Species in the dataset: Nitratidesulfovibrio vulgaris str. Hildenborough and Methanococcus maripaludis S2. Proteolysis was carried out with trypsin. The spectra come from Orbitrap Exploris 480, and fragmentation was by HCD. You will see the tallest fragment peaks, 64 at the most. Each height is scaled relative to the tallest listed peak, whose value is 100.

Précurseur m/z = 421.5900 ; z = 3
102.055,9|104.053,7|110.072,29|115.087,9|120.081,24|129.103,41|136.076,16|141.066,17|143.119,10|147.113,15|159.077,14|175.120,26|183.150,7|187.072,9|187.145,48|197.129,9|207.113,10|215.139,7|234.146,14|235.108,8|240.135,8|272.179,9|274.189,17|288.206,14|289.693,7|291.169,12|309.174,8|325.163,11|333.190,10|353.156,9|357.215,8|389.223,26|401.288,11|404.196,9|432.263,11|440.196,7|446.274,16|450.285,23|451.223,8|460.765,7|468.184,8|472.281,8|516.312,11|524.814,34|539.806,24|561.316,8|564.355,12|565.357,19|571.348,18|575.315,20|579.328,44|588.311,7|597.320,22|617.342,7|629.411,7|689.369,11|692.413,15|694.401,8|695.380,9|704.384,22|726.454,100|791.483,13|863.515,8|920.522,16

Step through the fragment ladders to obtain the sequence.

Charge 3+ and m/z 421.5900 put the neutral mass of the precursor at 1261.748 Da.

The y series is read from the C-terminus and starts from water plus a proton (19.018):
y1 147.113: +128.095 = K
y3 450.285: +303.172 = a gap that fits F + R (order open)
y4 579.328: +129.043 = E
y5 692.413: +113.085 = L/I
y6 791.483: +99.070 = V
y7 920.522: +129.039 = E
From the last y ion to the whole peptide (MH+): 342.23 = a gap, left open

b ladder, read from the N-terminal end, beginning with a proton (1.007):
b2 215.139: +214.132 = a gap that fits L/I + T (order open)
b4 472.281: +257.142 = a gap that fits E + K, or R + T (order open)
b5 571.348: +99.067 = V

Between the cleavages of b 215.139 and y 920.522, by the precursor mass: 128.10 = K

Combined: <214.132>KEVLE<303.172>K. These steps give only the mass of each gap. I and L are not distinguished.

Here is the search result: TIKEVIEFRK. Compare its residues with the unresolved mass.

Gap 214.132 -> TI (214.132)
Gap 303.172 -> FR (303.170)
Total: 1261.739 Da calculated, 1261.748 Da from the precursor.

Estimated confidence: firm
Peak labels: 102.055 is Imm-E, 120.081 is Imm-F, 129.103 is y1-H2O, 147.113 is y1, 187.145 is a2, 197.129 is b2-H2O, 215.139 is b2, 357.215 is KEV internal, 450.285 is y3, 460.765 is y7^2, 472.281 is b4, 524.814 is y8^2, 561.316 is y4-H2O, 571.348 is b5, 579.328 is y4, 692.413 is y5, 791.483 is y6, 920.522 is y7